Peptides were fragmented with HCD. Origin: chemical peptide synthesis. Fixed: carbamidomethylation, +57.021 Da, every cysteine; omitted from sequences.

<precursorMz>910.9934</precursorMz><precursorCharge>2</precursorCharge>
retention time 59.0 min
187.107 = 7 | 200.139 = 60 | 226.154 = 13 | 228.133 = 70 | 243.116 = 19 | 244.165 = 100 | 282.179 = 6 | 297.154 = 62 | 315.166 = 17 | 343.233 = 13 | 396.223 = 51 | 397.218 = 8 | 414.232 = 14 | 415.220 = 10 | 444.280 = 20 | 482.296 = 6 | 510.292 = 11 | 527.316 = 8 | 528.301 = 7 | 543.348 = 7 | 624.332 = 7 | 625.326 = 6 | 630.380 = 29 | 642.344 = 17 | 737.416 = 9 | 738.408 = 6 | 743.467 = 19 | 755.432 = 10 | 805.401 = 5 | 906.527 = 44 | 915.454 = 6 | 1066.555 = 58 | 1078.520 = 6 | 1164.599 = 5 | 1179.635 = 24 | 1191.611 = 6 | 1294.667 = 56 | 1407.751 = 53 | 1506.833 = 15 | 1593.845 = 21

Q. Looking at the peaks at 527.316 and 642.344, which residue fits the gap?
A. Delta = 115.028; match: aspartate (D) (residue mass 115.027).

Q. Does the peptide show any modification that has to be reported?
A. No modification to report.

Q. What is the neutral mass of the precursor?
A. 1819.972 Da, the result of (m/z minus 1.00728) times 2.

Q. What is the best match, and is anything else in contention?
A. NLSVLDLCYISVTVPK (confidence 0.99)

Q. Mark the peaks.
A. 187.11: int(SV), 200.14: a2, 226.15: y2-18, 228.13: b2, 244.17: y2, 297.15: b3-18, 315.17: b3, 343.23: y3, 396.22: b4-18, 414.23: b4, 415.22: int(SVLD), 444.28: y4, 510.29: b5-17, 527.32: b5, 543.35: y5, 624.33: b6-18, 630.38: y6, 642.34: b6, 737.42: b7-18, 743.47: y7, 755.43: b7, 906.53: y8, 915.45: b8, 1066.56: y9, 1078.52: b9, 1179.64: y10, 1191.61: b10, 1294.67: y11, 1407.75: y12, 1593.85: y14

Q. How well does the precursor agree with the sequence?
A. m/z calculated: 910.9950. Resulting error: -1.7 ppm.

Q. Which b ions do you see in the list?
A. b2, b3, b4, b5, b6, b7, b8, b9 and b10.

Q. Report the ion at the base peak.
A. The ion y2 accounts for m/z 244.165: the last 2 residues (PK), charge 1+.

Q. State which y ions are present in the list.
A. y2, y3, y4, y5, y6, y7, y8, y9, y10, y11, y12 and y14.